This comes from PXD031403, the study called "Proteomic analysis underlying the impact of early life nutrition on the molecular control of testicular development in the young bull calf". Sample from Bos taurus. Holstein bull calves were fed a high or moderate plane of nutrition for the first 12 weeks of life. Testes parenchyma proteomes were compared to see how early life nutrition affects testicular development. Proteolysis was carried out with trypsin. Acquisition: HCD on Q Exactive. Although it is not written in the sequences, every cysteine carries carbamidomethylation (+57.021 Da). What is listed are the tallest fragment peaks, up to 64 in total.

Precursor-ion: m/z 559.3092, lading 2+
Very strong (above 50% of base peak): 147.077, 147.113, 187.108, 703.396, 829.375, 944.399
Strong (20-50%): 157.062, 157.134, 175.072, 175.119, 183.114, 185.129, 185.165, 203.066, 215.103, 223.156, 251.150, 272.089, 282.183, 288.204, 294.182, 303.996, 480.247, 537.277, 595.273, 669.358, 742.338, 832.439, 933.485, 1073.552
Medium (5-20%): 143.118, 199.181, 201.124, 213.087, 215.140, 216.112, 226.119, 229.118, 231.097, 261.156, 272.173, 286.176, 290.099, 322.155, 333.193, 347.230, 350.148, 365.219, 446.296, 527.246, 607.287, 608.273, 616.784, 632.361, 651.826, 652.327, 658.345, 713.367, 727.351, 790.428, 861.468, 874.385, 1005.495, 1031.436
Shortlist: {"ALTEAADVSLK": "99%"}
Chemical formula: C48H84N12O18 | Monoisotopic mass: 1116.6027 Da | Bond coverage: 7 of 10 | Source protein: Armadillo-like helical domain-containing protein 4 (ARMH4, Q2TA21) | Position in protein: 347-357 | Taxon: Bos taurus | Precursor neutral mass: 1116.604 Da
Annotation: y_7 (703.396) | y_1 (147.113) | y_9 (933.485) | a_2 (157.134) | y_8 (832.439) | b_2 (185.129) | y_6 (632.361) | y_3 (347.230) | y_4 (446.296) | b_3 (286.176)
Likely interfering peptide: SSDSFDDAFK (2+), giving b_2 (175.072) | b_3 (290.099) | y_2 (294.182) | y_3 (365.219) | y_4 (480.247) | y_5 (595.273) | y_6 (742.338) | y_7 (829.375) | y_8 (944.399) | y_9 (1031.436)